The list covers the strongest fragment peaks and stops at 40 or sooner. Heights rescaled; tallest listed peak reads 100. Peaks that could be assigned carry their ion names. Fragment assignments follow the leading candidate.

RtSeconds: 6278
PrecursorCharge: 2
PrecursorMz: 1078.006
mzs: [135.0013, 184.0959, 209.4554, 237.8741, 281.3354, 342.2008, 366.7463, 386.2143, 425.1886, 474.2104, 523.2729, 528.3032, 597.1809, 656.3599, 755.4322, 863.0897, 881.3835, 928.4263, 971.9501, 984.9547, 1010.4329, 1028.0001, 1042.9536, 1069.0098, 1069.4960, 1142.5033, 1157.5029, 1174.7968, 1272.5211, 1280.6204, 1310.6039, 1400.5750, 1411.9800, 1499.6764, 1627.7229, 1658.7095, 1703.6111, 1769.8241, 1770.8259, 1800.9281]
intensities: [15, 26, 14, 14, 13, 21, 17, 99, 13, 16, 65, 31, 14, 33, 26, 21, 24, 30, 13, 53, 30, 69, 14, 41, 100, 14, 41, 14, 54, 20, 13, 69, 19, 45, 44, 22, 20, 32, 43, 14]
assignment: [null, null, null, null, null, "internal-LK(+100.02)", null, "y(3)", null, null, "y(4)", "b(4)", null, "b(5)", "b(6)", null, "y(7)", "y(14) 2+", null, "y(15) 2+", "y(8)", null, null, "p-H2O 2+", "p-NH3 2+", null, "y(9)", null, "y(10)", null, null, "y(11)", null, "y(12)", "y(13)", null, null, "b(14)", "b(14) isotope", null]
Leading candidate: SVLK(+100.02)QVQDFEENDHPNR (prob. 0.99)
PTMs: succinylation on K4; Bonds covered: 11 of 16; From protein: Cytochrome b-c1 complex subunit 1, mitochondrial (COR1, P07256); Location: 143-159; Measured neutral mass: 2153.997 Da; Order not fixed by the main ion series: S1-V2, E11-D13, P15-R17

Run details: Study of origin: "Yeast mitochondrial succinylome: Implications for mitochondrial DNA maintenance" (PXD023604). The sample material stems from Saccharomyces cerevisiae. The protein sample was treated with trypsin for digestion. Spectra were acquired by HCD fragmentation; the instrument was LTQ Orbitrap Elite.